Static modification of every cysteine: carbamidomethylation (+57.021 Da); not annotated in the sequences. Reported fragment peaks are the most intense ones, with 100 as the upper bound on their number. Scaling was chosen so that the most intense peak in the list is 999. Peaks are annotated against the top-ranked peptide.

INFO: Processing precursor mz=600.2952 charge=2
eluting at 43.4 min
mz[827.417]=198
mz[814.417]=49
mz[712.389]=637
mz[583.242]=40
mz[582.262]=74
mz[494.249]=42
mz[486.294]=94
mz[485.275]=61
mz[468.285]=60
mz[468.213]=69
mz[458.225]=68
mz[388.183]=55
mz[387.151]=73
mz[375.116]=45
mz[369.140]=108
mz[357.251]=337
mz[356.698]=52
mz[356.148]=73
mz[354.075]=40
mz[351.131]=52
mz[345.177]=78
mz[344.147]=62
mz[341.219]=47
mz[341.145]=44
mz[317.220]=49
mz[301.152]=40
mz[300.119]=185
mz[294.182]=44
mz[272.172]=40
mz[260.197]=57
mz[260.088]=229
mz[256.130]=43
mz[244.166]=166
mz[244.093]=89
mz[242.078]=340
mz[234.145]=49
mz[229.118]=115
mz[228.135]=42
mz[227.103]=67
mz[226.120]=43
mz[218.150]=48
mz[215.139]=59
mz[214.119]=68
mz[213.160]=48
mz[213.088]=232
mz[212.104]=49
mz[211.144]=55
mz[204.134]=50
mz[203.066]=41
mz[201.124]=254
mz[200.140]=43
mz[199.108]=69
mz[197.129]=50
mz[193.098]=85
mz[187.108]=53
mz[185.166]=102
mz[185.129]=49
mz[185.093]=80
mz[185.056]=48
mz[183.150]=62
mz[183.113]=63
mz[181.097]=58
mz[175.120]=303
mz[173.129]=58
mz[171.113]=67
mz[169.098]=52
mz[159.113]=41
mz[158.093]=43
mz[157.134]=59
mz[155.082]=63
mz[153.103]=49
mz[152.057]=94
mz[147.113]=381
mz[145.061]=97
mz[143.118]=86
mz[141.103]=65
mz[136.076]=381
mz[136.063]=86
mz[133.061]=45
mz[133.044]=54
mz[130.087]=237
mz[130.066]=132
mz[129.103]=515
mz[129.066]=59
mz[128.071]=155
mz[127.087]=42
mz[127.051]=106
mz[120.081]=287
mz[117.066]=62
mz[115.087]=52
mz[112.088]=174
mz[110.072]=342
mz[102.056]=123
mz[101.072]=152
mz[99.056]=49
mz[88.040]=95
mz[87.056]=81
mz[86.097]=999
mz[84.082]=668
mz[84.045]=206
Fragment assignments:
84.05 Imm-E-H2O
84.08 Imm-K-NH3
86.10 Imm-L/I
88.04 Imm-D
102.06 Imm-E
117.07 a2
127.05 b2-H2O
129.10 y1-H2O
130.09 y1-NH3
145.06 b2
147.11 y1
242.08 b3-H2O
260.09 b3
260.20 y2
344.15 int DLD
356.15 int PEE
356.70 y6(2+)
357.25 y3
468.29 y4-H2O
486.29 y4
712.39 y6
827.42 y7
Match: GSDLDPEEPIK (firm, 99%)
Elemental formula: C51H82N12O21 | Theoretical neutral mass: 1198.5717 Da | Mass error: +3.4 ppm | Backbone bonds with an ion: 8 of 10 | Protein's organism: Homo sapiens | Order not shown by the fragments: G1-S2, P6-E7

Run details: The sample comes from Homo sapiens. Sample details: time: 3 h; method: label-free. Digestion of the proteins employed trypsin. Fragmented using HCD.